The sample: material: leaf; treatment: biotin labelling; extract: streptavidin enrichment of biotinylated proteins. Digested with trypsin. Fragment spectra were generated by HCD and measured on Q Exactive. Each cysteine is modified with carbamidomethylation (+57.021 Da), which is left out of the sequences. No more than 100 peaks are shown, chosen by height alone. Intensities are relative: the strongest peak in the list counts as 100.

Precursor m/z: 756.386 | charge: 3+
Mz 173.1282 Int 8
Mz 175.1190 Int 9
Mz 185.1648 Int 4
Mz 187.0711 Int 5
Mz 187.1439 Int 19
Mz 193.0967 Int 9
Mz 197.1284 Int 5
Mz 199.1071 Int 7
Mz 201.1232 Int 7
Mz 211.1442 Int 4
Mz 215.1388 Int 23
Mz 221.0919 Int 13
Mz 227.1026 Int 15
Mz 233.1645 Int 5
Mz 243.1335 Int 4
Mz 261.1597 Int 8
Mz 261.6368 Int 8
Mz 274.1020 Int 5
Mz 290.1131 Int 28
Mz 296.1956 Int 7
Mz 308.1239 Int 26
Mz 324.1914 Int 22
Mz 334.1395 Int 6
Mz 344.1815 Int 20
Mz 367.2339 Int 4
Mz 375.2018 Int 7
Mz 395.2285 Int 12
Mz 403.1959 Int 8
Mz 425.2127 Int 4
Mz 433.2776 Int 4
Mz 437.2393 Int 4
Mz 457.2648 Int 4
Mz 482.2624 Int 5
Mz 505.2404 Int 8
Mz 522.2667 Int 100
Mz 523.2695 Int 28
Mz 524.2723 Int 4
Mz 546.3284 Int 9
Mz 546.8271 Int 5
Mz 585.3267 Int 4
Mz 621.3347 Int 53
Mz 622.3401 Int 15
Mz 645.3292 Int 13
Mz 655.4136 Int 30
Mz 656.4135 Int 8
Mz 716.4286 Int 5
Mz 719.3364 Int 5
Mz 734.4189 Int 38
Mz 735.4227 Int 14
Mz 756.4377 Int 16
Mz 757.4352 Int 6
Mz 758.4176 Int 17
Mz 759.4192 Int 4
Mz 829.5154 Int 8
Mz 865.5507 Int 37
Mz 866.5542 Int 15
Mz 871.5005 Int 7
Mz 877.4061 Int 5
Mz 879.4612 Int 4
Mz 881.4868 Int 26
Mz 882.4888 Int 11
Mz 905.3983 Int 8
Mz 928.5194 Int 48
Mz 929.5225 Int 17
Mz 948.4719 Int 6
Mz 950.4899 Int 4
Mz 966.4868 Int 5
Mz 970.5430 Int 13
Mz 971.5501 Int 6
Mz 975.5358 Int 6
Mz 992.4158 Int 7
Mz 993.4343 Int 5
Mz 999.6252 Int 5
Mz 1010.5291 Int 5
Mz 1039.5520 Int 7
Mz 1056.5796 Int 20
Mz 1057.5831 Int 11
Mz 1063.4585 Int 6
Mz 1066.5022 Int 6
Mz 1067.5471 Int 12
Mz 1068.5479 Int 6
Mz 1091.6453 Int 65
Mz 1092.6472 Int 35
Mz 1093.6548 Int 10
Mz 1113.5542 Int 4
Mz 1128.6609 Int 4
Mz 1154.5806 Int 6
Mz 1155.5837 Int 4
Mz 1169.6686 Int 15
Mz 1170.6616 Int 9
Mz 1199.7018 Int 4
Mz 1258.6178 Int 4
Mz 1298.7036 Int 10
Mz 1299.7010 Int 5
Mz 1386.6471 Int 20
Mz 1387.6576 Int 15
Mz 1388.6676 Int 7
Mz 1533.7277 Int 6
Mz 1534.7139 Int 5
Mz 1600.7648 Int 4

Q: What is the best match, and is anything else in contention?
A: [Gln->pyro-Glu]-QLVASGKPDSFSGEFLVPSYR
Confidence: secure

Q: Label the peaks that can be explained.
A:
175.1190,y1
197.1284,a2
261.6368,y4(2+)
274.1020,internal SGE
296.1956,a3
324.1914,b3
334.1395,internal GEF
367.2339,a4
395.2285,b4
425.2127,y3
482.2624,b5
505.2404,y4-NH3
522.2667,y4
523.2695,y4 13C
524.2723,y4 13C2
621.3347,y5
622.3401,y5 13C
734.4189,y6
735.4227,y6 13C
879.4612,b9
881.4868,y7
882.4888,y7 13C
948.4719,b10-H2O
966.4868,b10
1010.5291,y8
1067.5471,y9
1068.5479,y9 13C
1113.5542,b11
1154.5806,y10
1155.5837,y10 13C
1386.6471,b14
1387.6576,b14 13C
1388.6676,b14 13C2
1533.7277,b15
1600.7648,y14

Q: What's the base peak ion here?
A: The ion observed at m/z 522.2667 is y4. It represents the last 4 residues (PSYR), charge 1+.

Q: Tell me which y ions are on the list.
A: y1, y3, y4, y5, y6, y7, y8, y9, y10 and y14.

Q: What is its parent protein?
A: Oxygen-evolving enhancer protein 1, chloroplastic (LOC104212390, A0A1U7UV67, Nicotiana sylvestris), residues 217 to 237; the same sequence is also encoded elsewhere (other genes: 4).

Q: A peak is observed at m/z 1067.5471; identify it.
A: m/z 1067.5471 is identified as y9, representing the last 9 residues (GEFLVPSYR), charge 1+.